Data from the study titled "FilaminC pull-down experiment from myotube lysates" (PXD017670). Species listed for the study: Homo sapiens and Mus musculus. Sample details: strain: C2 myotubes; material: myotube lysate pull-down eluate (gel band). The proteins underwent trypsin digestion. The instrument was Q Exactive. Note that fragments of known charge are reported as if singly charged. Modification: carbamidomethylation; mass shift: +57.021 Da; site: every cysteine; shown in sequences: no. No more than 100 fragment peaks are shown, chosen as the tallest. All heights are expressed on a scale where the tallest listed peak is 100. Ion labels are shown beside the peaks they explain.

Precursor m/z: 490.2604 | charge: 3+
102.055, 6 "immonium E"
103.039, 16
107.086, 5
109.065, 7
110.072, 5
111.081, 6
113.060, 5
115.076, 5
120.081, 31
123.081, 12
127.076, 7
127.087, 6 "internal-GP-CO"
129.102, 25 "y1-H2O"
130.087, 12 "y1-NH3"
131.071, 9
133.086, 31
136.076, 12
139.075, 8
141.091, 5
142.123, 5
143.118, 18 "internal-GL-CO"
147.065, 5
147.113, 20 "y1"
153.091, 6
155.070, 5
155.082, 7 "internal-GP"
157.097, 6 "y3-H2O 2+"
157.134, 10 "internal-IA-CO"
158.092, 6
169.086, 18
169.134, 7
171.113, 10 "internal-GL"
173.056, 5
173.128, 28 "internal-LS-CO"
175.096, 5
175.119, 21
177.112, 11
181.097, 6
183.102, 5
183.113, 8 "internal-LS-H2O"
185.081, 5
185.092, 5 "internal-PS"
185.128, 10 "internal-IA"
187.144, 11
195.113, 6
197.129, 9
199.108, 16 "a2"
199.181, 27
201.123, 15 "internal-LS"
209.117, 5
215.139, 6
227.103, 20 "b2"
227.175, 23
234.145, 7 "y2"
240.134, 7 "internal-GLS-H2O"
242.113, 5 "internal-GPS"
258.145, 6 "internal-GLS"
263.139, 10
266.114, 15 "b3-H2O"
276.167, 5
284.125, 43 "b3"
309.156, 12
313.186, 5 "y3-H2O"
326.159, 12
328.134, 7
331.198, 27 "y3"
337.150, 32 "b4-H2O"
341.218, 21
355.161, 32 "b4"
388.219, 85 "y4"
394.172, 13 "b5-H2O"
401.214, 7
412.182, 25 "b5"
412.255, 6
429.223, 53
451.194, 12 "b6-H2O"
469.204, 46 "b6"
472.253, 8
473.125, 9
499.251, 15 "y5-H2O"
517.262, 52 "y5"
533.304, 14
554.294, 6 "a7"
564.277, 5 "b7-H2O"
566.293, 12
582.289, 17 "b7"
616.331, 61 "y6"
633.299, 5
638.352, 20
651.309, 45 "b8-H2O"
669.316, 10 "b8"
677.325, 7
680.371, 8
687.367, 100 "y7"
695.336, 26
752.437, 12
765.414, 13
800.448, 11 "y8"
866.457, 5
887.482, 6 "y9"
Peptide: [+26.0157]-EAGAGGLSIAVEGPSK [probable]
Mods: an acetaldehyde adduct on the N-terminus | Precursor error: +1.7 ppm | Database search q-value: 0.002 | Observed mass: 1467.759 Da | Order taken from the database: E1-A2